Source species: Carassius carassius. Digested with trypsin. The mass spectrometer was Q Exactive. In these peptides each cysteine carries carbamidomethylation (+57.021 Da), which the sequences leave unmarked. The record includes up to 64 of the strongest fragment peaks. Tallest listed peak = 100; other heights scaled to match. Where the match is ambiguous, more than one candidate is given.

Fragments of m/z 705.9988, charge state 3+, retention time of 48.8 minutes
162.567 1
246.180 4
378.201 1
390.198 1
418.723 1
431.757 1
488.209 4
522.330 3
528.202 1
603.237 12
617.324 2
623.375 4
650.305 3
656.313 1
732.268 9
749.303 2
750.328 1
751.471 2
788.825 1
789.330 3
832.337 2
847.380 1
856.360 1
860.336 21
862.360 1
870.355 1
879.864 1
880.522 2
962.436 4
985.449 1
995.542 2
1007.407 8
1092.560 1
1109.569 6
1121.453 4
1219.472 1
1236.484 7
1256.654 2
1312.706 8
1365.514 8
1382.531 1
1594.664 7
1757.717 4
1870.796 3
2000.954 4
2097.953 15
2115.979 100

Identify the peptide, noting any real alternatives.
1) DRTDDEQFNDEKTYLVK [99%]

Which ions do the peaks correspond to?
246.180: y2
522.330: y4
623.375: y5
751.471: y6
880.522: y7
995.542: y8
1109.569: y9
1256.654: y10
2000.954: y16
488.209: b4
603.237: b5
732.268: b6
860.336: b7
1007.407: b8
1121.453: b9
1236.484: b10
1365.514: b11
1594.664: b13
1757.717: b14
1870.796: b15
985.449: b16^2+
431.757: y7-H2O^2+
1092.560: y9-NH3
1219.472: b10-NH3
788.825: b13-H2O^2+
789.330: b13-NH3^2+
870.355: b14-H2O^2+
832.337: a7
2115.979: p
378.201: int. TYL

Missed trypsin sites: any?
Uncut after R2 and K12; total 2.

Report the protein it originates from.
Calcium-binding protein 39-like (LOC113066027, A0A6P6MA25, Carassius auratus), residues 308 to 324 (other genes whose proteins hold it: 1).

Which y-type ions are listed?
y2, y4, y5, y6, y7, y8, y9, y10 and y16.